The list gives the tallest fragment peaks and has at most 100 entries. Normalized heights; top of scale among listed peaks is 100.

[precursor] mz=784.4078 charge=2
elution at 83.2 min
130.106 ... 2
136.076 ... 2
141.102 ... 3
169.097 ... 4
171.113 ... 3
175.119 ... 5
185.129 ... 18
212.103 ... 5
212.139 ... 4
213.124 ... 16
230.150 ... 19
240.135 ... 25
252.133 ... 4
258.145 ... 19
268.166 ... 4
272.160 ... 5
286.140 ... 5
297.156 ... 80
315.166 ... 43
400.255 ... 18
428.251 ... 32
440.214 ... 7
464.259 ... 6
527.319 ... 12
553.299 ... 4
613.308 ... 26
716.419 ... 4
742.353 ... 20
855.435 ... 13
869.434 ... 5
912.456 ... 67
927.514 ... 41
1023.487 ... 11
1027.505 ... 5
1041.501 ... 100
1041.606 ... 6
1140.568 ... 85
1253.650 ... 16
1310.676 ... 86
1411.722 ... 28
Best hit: (+57.02)-VTGLVEGLEYQFR
Conf.: highly likely
PTMs: carbamidomethylation on the N-terminus | Theoretical neutral mass: 1566.8042 Da | Error: -2.0 ppm | Matched intensity: 84% | Cleavages seen: 10 of 12 | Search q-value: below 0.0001 | Species: Mus musculus
What each peak is:
| m/z | ion |
|---|---|
| 136.08 | Y immonium |
| 171.11 | GL internal |
| 175.12 | y1 |
| 230.15 | a2 |
| 240.14 | b2-H2O |
| 258.15 | b2 |
| 272.16 | TGL internal |
| 286.14 | VEG internal |
| 297.16 | b3-H2O |
| 315.17 | b3 |
| 400.26 | a4 |
| 428.25 | b4 |
| 527.32 | b5 |
| 613.31 | y4 |
| 742.35 | y5 |
| 855.44 | y6 |
| 912.46 | y7 |
| 1023.49 | y8-H2O |
| 1041.50 | y8 |
| 1140.57 | y9 |
| 1253.65 | y10 |
| 1310.68 | y11 |
| 1411.72 | y12 |

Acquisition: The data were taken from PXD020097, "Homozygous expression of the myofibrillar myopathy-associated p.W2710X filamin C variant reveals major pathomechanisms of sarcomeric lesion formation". The sample is from Mus musculus. Sample details: material: soleus muscle fiber sarcoplasm, laser-microdissected; extract: tryptic digest. Digestion protease: trypsin. Data were collected on Q Exactive.